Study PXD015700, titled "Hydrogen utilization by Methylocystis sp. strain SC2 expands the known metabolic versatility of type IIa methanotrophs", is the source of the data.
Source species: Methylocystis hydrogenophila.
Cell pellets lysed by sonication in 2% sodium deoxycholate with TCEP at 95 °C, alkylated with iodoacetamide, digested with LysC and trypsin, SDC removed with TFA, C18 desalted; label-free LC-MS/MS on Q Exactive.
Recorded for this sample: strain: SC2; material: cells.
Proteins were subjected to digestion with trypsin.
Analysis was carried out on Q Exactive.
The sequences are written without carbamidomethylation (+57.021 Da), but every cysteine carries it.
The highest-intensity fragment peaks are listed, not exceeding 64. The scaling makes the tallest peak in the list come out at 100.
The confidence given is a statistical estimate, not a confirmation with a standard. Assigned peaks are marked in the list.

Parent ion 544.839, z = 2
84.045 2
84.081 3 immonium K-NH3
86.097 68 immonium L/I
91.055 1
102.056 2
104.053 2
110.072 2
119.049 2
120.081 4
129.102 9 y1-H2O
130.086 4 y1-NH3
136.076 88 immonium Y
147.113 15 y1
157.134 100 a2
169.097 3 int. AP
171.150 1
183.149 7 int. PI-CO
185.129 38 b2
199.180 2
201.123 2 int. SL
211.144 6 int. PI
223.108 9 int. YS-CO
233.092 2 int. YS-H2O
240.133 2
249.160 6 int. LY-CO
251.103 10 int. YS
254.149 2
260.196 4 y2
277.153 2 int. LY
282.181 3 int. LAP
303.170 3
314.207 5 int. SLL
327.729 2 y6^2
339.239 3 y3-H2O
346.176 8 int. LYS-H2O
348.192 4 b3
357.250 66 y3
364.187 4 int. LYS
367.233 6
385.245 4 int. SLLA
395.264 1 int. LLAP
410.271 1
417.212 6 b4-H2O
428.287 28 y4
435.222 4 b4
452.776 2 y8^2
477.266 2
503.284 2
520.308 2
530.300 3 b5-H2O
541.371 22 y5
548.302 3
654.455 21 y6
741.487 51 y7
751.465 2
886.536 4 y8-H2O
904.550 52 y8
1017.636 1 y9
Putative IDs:
1. ALYSLLAPIK, probability 0.99
Chemical formula: C53H89N11O13; Monoisotopic mass: 1087.6641 Da; Share of listed intensity explained: 94%; Bonds covered: 9 of 9; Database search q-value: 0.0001; Source protein: Alpha-ketoacid dehydrogenase subunit beta (F7D13_12855, A0ABX6ELG1); Order taken from the database: none